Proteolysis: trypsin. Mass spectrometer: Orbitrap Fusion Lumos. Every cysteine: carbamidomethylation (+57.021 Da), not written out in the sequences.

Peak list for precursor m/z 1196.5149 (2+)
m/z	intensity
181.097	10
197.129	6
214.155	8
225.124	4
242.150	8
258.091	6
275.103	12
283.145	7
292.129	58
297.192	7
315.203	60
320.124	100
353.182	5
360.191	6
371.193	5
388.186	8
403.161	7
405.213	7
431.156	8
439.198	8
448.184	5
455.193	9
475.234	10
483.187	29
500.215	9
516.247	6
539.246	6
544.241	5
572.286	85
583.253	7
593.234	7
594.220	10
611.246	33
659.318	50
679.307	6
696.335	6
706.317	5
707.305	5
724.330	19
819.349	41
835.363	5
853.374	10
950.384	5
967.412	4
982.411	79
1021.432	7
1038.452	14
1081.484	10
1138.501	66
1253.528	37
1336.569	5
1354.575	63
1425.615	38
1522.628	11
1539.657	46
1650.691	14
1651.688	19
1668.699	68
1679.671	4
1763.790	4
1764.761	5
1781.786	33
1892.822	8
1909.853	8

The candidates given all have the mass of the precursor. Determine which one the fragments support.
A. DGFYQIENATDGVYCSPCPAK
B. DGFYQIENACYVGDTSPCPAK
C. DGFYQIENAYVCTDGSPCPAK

The answer is A.

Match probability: 99%
Marked peaks: 315.203 = y3+ +PAK, 475.234 = y4+ +C, 572.286 = y5+ +P, 659.318 = y6+ +S, 819.349 = y7+ +C, 982.411 = y8+ +Y, 1081.484 = y9+ +V, 1138.501 = y10+ +G, 1253.528 = y11+ +D, 1354.575 = y12+ +T, 1425.615 = y13+ +A, 1539.657 = y14+ +N, 1668.699 = y15+ +E, 1781.786 = y16+ +I, 1909.853 = y17+ +Q, 320.124 = b3+ +DGF, 483.187 = b4+ +Y, 611.246 = b5+ +Q, 724.330 = b6+ +I, 853.374 = b7+ +E, 967.412 = b8+ +N, 1038.452 = b9+ +A, 297.192 = y3-H2O+, 1336.569 = y12-H2O+, 1522.628 = y14-NH3+, 1650.691 = y15-H2O+, 1764.761 = y16-NH3+, 1892.822 = y17-NH3+, 593.234 = b5-H2O+, 594.220 = b5-NH3+, 706.317 = b6-H2O+, 707.305 = b6-NH3+, 835.363 = b7-H2O+, 950.384 = b8-NH3+, 1021.432 = b9-NH3+, 292.129 = a3+, 455.193 = a4+, 583.253 = a5+, 696.335 = a6+, 214.155 = internal QI-CO, 242.150 = internal QI, 258.091 = internal PC, 353.182 = internal QIE-H2O, 371.193 = internal QIE, 405.213 = internal YQI, 439.198 = internal FYQ, 1651.688 = y15-H2O+ M+1